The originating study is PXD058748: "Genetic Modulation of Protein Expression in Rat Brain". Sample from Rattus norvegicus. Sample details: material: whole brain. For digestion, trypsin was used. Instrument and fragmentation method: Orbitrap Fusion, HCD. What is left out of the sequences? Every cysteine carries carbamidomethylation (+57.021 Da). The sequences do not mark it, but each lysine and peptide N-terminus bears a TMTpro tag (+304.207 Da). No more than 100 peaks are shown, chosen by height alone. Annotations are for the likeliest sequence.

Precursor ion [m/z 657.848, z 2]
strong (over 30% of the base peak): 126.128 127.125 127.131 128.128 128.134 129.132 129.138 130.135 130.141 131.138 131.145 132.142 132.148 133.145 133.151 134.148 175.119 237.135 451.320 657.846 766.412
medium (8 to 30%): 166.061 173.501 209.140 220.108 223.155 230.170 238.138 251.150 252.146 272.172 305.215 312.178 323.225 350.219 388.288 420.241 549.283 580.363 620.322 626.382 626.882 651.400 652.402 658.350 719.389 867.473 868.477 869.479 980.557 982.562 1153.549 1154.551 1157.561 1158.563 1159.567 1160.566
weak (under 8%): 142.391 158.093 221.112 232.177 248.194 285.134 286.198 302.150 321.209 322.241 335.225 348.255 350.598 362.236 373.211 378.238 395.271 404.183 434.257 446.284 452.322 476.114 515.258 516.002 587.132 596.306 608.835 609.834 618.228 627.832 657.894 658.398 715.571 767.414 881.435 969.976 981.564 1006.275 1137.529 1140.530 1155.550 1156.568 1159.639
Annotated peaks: 175.119 is y1 | 312.178 is y2 | 596.306 is y4 | 766.412 is y6 | 881.435 is y7 | 434.257 is b1 | 549.283 is b2 | 620.322 is b3 | 719.389 is b4 | 158.093 is y1-NH3 | 657.846 is prec++ | 305.215 is tag ion | 126.128 is tag reporter | 127.125 is tag reporter | 127.131 is tag reporter | 128.128 is tag reporter | 128.134 is tag reporter | 129.132 is tag reporter | 129.138 is tag reporter | 130.135 is tag reporter | 130.141 is tag reporter | 131.138 is tag reporter | 131.145 is tag reporter | 132.142 is tag reporter | 132.148 is tag reporter | 133.145 is tag reporter | 133.151 is tag reporter | 134.148 is tag reporter | 658.350 is prec++ iso1 | 767.414 is y6 iso1
Top hit: EDAVHFHR
Reliability: 0.98
Monoisotopic mass: 1313.6801 Da | Share of listed intensity explained: 62% | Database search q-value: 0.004 | Observed mass: 1313.681 Da